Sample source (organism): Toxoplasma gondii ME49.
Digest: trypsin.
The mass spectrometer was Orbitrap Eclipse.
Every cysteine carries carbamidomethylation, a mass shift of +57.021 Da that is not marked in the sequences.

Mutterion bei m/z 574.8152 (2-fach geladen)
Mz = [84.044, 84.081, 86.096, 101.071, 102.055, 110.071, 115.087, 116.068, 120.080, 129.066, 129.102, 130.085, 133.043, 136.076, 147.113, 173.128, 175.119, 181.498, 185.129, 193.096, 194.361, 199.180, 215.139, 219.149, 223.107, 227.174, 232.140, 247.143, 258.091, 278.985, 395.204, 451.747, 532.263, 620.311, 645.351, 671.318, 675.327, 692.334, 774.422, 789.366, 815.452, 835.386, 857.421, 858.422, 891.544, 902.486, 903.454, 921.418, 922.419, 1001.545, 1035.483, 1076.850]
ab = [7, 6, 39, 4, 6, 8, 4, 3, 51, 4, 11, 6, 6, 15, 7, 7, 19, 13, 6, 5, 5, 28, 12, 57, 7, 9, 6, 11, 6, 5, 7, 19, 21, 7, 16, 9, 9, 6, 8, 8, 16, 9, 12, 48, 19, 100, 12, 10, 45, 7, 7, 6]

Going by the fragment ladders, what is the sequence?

Neutral mass 1147.616 Da (precursor m/z 574.8152, 2+).

From the C-terminus, the y series, with water plus one proton (19.018) as its origin:
y1 175.119: +156.101 = R
y2 232.140: +57.021 = G
y3 395.204: +163.064 = Y
y4 532.263: +137.059 = H
y5 645.351: +113.088 = L/I
y7 815.452: +170.101 = possibly A + V, or G + L/I
y8 902.486: +87.034 = S
y9 1001.545: +99.059 = V
The last y ion falls 147.08 short of MH+, which corresponds to F

Sequence with mass gaps: FVS<170.101>LHYGR. L stands for leucine or isoleucine, which have the same mass.

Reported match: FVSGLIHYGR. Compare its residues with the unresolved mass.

The gap of 170.101 is GL, calculated 170.106.
Its calculated mass is 1147.614 Da, and the precursor gives 1147.616.

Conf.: 99%
Fragment ions:
86.096 → Imm-L/I
110.071 → Imm-H
120.080 → Imm-F
136.076 → Imm-Y
175.119 → y(1)
199.180 → int(LI-CO)
219.149 → a(2)
227.174 → int(LI)
232.140 → y(2)
247.143 → b(2)
395.204 → y(3)
451.747 → y(8)++
532.263 → y(4)
645.351 → y(5)
815.452 → y(7)
902.486 → y(8)
1001.545 → y(9)